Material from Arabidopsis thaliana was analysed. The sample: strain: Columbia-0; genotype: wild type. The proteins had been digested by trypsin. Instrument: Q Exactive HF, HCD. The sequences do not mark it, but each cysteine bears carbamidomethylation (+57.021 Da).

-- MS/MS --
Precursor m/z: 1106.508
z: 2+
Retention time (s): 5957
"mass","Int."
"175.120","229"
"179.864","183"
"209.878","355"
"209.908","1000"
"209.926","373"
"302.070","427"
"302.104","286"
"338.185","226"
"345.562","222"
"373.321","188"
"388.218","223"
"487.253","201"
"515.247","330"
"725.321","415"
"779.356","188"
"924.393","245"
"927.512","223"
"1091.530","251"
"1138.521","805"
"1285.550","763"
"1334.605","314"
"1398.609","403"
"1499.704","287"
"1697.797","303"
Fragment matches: 175.120 y1; 338.185 y2; 725.321 y6; 1138.521 y10; 1285.550 y11; 1398.609 y12; 1697.797 y15; 515.247 b5; 487.253 a5
Top candidate: SAENLGELLM[Oxidation]GDQIDNSAYR (90%)
Modified residues: oxidation on M10
Formula: C91H146N26O36S
Monoisotopic mass: 2211.0114 Da
Matched intensity: 44%
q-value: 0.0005
Observed mass: 2211.001 Da